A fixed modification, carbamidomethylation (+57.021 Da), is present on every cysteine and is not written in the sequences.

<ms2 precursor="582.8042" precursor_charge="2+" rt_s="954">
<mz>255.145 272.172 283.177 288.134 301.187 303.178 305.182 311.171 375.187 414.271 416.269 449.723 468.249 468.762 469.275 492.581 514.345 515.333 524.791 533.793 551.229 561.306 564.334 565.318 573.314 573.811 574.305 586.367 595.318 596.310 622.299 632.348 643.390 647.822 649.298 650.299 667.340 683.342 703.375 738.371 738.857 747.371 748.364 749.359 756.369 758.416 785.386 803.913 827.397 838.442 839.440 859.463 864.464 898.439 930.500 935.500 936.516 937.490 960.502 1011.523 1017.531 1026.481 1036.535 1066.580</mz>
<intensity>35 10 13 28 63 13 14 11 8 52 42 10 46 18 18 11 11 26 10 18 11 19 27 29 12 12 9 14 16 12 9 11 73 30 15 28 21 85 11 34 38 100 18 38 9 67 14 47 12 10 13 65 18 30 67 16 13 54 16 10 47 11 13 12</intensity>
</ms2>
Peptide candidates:
#1 FSATDGAVLQR | 0.99
Modifications: none | Elemental formula: C50H81N15O17 | Monoisotopic mass: 1163.5935 Da | Explained intensity: 24% | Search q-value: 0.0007 | Source protein: Rieske (2Fe-2S) protein (HNV28_17595, A0A7Y4MRZ9) | Protein positions: 120-130 | Taxon: Myxococcus xanthus | Precursor neutral mass: 1163.594 Da | Residues whose order the peaks leave open: V8-L9, Q10-R11
Labelled peaks:
- 643.39: y(6)
- 930.50: y(9)
- 758.42: y(7)
- 859.46: y(8)
- 1017.53: y(10)
- 288.13: b(3)-H2O
- 515.33: y(4)
- 586.37: y(5)
- 303.18: y(2)

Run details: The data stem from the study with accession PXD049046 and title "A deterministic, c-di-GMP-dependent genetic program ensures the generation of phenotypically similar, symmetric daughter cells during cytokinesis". The analysed material came from Myxococcus xanthus. Recorded for this sample: material: cells; treatment: biotin 100 µM and cephalexin 35 µg/ml; time: 4 h; medium: 1% CTT liquid medium; extract: streptavidin enrichment of biotinylated proteins, on-bead tryptic digest. Peptides were generated by digestion with trypsin. Instrument: Orbitrap Exploris 480; fragmentation: HCD.